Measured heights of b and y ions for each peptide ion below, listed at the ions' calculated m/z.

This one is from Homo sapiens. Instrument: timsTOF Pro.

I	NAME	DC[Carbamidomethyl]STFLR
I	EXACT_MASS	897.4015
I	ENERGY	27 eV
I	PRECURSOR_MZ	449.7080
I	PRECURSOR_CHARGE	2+
mass/charge|Relative|Annotation
276.065|324|b2
288.203|405|y2
363.097|66|b3
435.271|490|y3
536.319|363|y4
623.351|1000|y5
783.382|141|y6

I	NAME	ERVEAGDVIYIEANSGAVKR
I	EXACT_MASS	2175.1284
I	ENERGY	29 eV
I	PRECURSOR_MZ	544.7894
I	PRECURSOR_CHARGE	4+
mass/charge|Relative|Annotation
286.151|194|b2
303.214|118|y2
401.730|385|y8^2
402.282|174|y3
428.712|151|b8^2
466.251|273|y9^2
473.319|345|y4
514.262|188|b4
522.793|339|y10^2
530.341|270|y5
585.299|151|b5
604.325|799|y11^2
617.373|316|y6
623.327|135|b11^2
642.321|237|b6
731.416|385|y7
757.348|1000|b7
802.453|444|y8
852.415|316|b16^2
856.416|451|b8
931.496|517|y9
969.500|303|b9
1044.580|207|y10
1132.563|118|b10
1207.643|105|y11

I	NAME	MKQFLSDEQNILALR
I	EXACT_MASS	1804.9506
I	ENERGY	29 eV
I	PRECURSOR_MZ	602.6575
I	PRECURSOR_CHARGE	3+
mass/charge|Relative|Annotation
260.143|185|b2
288.203|370|y2
293.208|253|y5^2
359.240|322|y3
368.197|233|b6^2
388.201|334|b3
425.710|266|b7^2
472.324|1000|y4
490.231|253|b8^2
535.270|198|b4
554.261|106|b9^2
585.408|200|y5
611.282|23|b10^2
648.354|192|b5
667.824|261|b11^2
699.451|327|y6
709.886|203|y12^2
735.386|162|b6
827.510|61|y7
837.962|218|y14^2
850.413|273|b7
979.455|329|b8
1158.611|56|y10
1221.557|25|b10
1334.641|68|b11

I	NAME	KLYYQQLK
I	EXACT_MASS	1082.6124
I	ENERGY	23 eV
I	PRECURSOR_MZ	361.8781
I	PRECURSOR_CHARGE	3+
mass/charge|Relative|Annotation
260.197|682|y2
405.250|693|b3
516.314|1000|y4
568.313|670|b4
696.372|614|b5

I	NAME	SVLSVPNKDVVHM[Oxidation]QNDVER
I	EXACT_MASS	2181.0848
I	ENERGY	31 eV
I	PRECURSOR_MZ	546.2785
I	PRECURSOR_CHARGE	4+
mass/charge|Relative|Annotation
403.230|1000|y3
518.257|692|y4
522.730|792|y8^2
572.264|592|y9^2
711.874|633|b13^2
760.358|658|y6
848.907|867|y14^2
1242.590|325|y10

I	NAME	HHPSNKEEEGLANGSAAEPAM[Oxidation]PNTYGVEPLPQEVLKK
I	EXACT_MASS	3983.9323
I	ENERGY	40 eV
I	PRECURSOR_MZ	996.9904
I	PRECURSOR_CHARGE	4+
mass/charge|Relative|Annotation
275.125|655|b2
388.292|227|y3
629.794|538|b11^2
665.313|857|b12^2
750.845|655|b14^2
830.390|454|b7
841.514|336|y7
865.398|613|b17^2
906.499|697|y16^2
929.919|798|b18^2
1051.651|588|y9
1064.061|269|y19^2
1087.482|588|b21^2
1088.476|420|b9
1164.101|445|y21^2
1199.620|504|y22^2
1328.668|1000|y25^2

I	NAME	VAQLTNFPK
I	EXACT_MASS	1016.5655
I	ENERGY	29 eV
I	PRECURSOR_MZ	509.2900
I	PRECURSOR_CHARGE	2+
mass/charge|Relative|Annotation
244.166|891|y2
299.171|655|b3
391.234|521|y3
505.277|345|y4
606.325|1000|y5
627.346|309|b6
719.409|333|y6
774.414|515|b7
847.467|533|y7
918.504|655|y8

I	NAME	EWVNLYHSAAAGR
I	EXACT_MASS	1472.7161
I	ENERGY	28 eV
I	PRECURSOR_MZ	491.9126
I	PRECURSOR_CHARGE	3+
mass/charge|Relative|Annotation
316.129|118|b2
335.175|274|y7^2
374.215|206|y4
416.707|158|y8^2
445.252|199|y5
473.249|223|y9^2
515.243|98|b8^2
529.241|138|b4
530.270|142|y10^2
532.284|1000|y6
579.804|87|y11^2
669.343|619|y7
672.844|156|y12^2
832.406|134|y8
945.490|83|y9
1059.533|94|y10

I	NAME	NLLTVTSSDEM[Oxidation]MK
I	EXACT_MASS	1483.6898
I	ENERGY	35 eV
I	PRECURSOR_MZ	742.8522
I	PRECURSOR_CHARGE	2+
mass/charge|Relative|Annotation
228.134|675|b2
341.218|841|b3
425.189|444|y3
442.266|976|b4
541.334|428|b5
554.231|635|y4
642.382|437|b6
756.290|167|y6
816.446|71|b8
843.322|405|y7
944.370|881|y8
1043.438|1000|y9
1144.486|611|y10
1257.570|580|y11

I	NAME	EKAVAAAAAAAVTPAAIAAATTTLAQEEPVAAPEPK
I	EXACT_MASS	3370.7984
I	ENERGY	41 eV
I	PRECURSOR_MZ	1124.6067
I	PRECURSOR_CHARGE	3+
mass/charge|Relative|Annotation
244.166|539|y2
356.205|461|y7^2
373.208|404|y3
428.250|447|b4
470.261|851|y4
541.298|986|y5
570.325|312|b6
612.335|1000|y6
641.362|312|b7
647.362|567|b15^2
682.880|546|b16^2
711.404|596|y7
712.399|369|b8
739.422|461|b17^2
774.941|575|b18^2
783.436|418|b9
808.456|695|y8
810.459|901|b19^2
845.978|858|b20^2
854.473|624|b10
896.502|667|b21^2
925.510|71|b11
937.499|610|y9
947.026|433|b22^2
1024.579|333|b12
1066.542|461|y10
1089.610|397|b25^2
1125.626|560|b13
1153.639|496|b26^2
1174.621|532|y24^2
1194.600|312|y11
1224.155|482|y25^2
1265.637|354|y12
1282.682|482|b28^2
1293.716|177|b15
1364.753|404|b16
1380.743|411|b30^2
1451.780|220|b32^2
1479.769|347|y14

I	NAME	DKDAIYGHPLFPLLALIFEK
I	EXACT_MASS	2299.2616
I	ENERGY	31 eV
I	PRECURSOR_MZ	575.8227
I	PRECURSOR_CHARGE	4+
mass/charge|Relative|Annotation
423.224|643|y3
450.714|509|b8^2
499.241|1000|b9^2
536.308|98|y4
543.277|884|b5
555.783|938|b10^2
629.317|491|b11^2
649.392|581|y5
720.429|589|y6
734.385|706|b13^2
833.513|491|y7
1110.558|482|b10

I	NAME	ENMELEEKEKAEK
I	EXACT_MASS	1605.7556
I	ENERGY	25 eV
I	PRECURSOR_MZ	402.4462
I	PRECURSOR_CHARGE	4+
mass/charge|Relative|Annotation
244.093|664|b2
276.155|479|y2
431.237|693|y7^2
475.287|479|y4
552.301|428|y9^2
604.330|1000|y5
616.822|771|y10^2
732.425|257|y6
861.468|357|y7
990.510|136|y8

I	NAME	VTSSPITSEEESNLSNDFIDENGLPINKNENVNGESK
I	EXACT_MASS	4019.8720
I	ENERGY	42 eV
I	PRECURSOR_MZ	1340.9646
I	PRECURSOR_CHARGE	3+
mass/charge|Relative|Annotation
375.187|562|b4
534.252|719|y5
585.324|1000|b6
616.797|669|y11^2
686.372|620|b7
721.865|645|y13^2
747.363|562|y7
773.404|240|b8
863.940|859|y16^2
928.461|430|y17^2
985.974|504|y18^2
1160.532|289|b11
1173.564|496|y21^2
1247.564|273|b12

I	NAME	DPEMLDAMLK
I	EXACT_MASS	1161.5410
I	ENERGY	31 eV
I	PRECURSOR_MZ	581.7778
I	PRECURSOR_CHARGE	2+
mass/charge|Relative|Annotation
260.197|785|y2
342.130|1000|b3
391.237|442|y3
462.274|254|y4
473.170|282|b4
577.301|392|y5
690.385|685|y6
701.281|304|b6
772.318|155|b7
821.426|227|y7
903.359|55|b8
950.469|420|y8
1047.521|260|y9